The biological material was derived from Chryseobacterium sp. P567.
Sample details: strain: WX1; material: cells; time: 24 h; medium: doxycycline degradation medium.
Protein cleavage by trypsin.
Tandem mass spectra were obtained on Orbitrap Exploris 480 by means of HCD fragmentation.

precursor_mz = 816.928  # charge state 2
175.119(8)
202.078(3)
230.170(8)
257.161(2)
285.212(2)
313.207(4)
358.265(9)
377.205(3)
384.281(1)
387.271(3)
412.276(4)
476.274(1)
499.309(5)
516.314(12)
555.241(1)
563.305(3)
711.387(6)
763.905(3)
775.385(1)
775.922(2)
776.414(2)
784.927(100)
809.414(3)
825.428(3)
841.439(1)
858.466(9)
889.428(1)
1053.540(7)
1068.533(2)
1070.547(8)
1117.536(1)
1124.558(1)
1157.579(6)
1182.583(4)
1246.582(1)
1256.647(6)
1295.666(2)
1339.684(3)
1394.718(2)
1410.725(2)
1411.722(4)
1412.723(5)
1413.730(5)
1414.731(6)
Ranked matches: {"(+229.16)-M(+15.99)VSPDNLDELVR": "99%"}
Chemical formula: C66[13C]4H118N17[15N]O24S | Theoretical neutral mass: 1631.8392 Da | Intensity explained: 77% | Cleavages seen: 8 of 11 | Residues whose order the peaks leave open: P4-D5, L7-D8, L10-V11
Matched peaks: 175.12 is y1, 230.17 is cleaved tag, 257.16 is y2-NH3, 377.21 is b1, 387.27 is y3, 412.28 is b2-CH4SO, 476.27 is b2, 499.31 is b3-CH4SO, 516.31 is y4, 555.24 is int(PDNLD), 563.31 is b3, 711.39 is b5-CH4SO, 775.39 is b5, 784.93 is p-CH4SO++, 825.43 is b6-CH4SO, 841.44 is y7-NH3, 858.47 is y7, 889.43 is b6, 1053.54 is b8-CH4SO, 1070.55 is y9, 1117.54 is b8, 1157.58 is y10, 1182.58 is b9-CH4SO, 1246.58 is b9, 1256.65 is y11, 1295.67 is b10-CH4SO